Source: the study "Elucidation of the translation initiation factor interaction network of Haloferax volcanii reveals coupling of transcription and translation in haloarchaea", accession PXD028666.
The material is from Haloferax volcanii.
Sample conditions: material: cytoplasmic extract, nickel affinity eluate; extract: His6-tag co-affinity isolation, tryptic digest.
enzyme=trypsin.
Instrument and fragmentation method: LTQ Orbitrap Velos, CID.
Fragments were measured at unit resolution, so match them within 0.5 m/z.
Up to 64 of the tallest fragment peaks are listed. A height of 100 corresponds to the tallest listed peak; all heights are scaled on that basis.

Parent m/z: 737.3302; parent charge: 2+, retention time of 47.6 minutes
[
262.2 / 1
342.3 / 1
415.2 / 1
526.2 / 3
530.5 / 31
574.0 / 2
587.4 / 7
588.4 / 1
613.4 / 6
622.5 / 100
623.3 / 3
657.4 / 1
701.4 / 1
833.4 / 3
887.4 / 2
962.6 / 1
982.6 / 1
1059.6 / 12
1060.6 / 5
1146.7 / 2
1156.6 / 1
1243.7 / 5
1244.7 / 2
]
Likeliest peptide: TEPSPEDMPVESR
Match confidence: secure
Calculated mass: 1472.6453 Da
Share of listed intensity explained: 90%
Cleavages seen: 6 of 12
Residues the ladder does not order: T1-E2, P5-E6, D7-M8, P9-E11, S12-R13
Fragment annotation: 262.2 = y2+ | 587.4 = y5+ | 833.4 = y7+ | 1059.6 = y9+ | 530.5 = y9++ | 1146.7 = y10+ | 574.0 = y10++ | 1243.7 = y11+ | 622.5 = y11++ | 887.4 = b8+ | 701.4 = y6-NH3+ | 588.4 = y5+ isotope | 1060.6 = y9+ isotope | 1244.7 = y11+ isotope